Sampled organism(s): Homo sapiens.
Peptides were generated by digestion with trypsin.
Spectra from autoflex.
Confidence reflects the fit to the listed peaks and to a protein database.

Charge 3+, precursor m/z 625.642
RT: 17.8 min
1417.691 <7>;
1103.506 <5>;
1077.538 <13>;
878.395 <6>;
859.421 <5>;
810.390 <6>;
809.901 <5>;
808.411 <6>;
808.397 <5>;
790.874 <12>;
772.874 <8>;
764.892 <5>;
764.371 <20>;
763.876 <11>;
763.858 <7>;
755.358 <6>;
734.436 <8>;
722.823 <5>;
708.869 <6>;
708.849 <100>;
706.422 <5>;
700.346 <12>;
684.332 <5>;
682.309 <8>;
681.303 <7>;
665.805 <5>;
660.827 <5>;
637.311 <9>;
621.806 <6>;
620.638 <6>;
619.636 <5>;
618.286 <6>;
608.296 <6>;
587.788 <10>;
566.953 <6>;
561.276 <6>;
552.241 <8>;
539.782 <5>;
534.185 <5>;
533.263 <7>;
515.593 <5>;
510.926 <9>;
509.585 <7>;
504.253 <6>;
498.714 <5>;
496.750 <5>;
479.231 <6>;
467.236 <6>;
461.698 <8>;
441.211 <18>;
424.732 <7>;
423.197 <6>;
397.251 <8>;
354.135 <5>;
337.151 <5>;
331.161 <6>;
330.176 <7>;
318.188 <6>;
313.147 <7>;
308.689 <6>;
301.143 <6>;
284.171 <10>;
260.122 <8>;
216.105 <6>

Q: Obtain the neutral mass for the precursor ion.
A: The expression (m/z − 1.00728) × 3 evaluates to 1873.904 Da.

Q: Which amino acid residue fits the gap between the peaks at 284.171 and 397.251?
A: The peaks are 113.080 apart, matching leucine or isoleucine (L/I) with residue mass 113.084.

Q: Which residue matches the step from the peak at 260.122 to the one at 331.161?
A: The step is 71.039; alanine (A) has residue mass 71.037 and matches it.

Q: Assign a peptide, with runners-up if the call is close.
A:
  SATAQPQNPDMTHVIHK (prob. 0.99)

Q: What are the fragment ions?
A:
m/z 284.171: y2+
m/z 397.251: y3+
m/z 734.436: y6+
m/z 1077.538: y9+
m/z 708.849: y12++
m/z 772.874: y13++
m/z 808.397: y14++
m/z 260.122: b3+
m/z 331.161: b4+
m/z 684.332: b7+
m/z 424.732: y7-NH3++
m/z 587.788: y10-NH3++
m/z 700.346: y12-NH3++
m/z 763.876: y13-H2O++
m/z 764.371: y13-NH3++
m/z 313.147: b4-H2O+
m/z 441.211: b5-H2O+
m/z 878.395: b9-NH3+
m/z 681.303: b13-H2O++
m/z 619.636: p-H2O+++
m/z 552.241: int(PQNPD)

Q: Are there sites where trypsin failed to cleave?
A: It has none.